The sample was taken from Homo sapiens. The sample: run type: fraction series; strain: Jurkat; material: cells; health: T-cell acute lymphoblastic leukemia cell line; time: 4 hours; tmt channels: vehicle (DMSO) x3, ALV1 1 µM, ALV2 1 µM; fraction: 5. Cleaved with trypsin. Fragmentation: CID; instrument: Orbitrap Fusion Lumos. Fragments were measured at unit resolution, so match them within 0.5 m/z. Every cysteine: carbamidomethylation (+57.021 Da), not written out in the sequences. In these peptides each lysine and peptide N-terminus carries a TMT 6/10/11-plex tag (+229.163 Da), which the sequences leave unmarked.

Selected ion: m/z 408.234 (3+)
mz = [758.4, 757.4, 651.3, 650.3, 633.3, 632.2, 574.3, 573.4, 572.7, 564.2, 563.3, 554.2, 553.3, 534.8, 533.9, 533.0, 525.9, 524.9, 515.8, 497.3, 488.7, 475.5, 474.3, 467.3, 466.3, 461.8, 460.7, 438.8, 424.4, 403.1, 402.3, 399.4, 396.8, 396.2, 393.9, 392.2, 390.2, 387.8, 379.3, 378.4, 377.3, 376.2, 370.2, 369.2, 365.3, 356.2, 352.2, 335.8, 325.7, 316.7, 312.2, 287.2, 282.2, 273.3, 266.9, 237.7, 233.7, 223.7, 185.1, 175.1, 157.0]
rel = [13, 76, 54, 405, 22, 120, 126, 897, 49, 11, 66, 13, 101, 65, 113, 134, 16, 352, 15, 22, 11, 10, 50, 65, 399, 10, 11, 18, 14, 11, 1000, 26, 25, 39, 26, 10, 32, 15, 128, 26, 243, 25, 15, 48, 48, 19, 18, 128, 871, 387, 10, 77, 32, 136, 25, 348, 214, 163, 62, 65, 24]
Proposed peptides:
- FPVPSPGHR (secure, 99%)
Modified residues: only the fixed ones; Bonds covered: 7 of 8; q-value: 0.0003; Organism: Homo sapiens; Observed mass: 1221.680 Da
Fragment assignments: 175.1 [y1], 369.2 [y3], 466.3 [y4], 233.7 [y4²⁺], 553.3 [y5], 650.3 [y6], 325.7 [y6²⁺], 377.3 [b1], 474.3 [b2], 237.7 [b2²⁺], 573.4 [b3], 335.8 [b4²⁺], 757.4 [b5], 379.3 [b5²⁺], 524.9 [b8²⁺], 402.3 [p-H2O³⁺], 370.2 [y3 M+1], 378.4 [b1 M+1], 467.3 [y4 M+1], 554.2 [y5 M+1], 574.3 [b3 M+1], 651.3 [y6 M+1], 758.4 [b5 M+1]